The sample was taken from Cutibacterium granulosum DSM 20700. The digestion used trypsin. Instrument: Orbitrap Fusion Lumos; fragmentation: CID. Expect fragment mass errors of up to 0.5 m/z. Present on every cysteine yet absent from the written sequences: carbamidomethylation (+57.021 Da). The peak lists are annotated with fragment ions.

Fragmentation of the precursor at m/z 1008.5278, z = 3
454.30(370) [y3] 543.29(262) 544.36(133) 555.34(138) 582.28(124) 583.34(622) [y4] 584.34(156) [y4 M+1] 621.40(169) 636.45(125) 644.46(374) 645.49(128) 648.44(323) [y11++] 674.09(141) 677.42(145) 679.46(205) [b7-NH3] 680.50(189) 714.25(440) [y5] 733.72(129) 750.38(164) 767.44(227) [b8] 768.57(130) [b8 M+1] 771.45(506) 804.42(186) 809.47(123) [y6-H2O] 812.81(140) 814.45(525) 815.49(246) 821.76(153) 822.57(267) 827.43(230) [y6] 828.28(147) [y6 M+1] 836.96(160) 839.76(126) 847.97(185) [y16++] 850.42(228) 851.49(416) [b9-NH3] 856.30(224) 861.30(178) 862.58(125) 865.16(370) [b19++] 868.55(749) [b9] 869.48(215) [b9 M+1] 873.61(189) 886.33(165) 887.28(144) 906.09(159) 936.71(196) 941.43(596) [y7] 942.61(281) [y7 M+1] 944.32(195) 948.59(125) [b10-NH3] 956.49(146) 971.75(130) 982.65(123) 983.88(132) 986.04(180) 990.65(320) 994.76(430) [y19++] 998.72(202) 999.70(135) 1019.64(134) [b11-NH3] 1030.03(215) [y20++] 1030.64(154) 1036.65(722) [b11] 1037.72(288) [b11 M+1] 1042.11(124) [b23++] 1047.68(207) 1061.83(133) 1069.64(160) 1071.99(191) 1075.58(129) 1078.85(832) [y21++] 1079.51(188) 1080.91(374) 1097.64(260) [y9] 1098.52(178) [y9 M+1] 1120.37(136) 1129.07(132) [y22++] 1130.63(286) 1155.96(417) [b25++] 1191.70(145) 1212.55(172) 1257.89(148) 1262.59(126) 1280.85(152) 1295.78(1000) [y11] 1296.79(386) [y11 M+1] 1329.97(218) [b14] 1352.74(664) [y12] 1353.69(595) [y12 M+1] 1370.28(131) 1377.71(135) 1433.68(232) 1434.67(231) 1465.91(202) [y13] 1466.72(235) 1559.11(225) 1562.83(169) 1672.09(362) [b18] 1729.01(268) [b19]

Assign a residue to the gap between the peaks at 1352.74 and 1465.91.
The separation is 113.17, consistent with leucine or isoleucine (L/I) at residue mass 113.08.

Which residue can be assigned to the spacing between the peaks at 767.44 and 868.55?
Difference 101.11, in line with threonine (T) (residue mass 101.05).

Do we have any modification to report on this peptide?
No, none to report.

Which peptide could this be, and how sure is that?
IVLNAGQATPAPPVGTALGPTGVNIMEFCK
How sure: 0.99
Could also be: none in contention

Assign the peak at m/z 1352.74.
Peak at m/z 1352.74, assigned y12: the last 12 residues (GPTGVNIMEFCK), charge 1+.

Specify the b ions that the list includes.
b8, b9, b11, b14, b18, b19, b23 and b25.

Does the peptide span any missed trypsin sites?
The peptide contains none.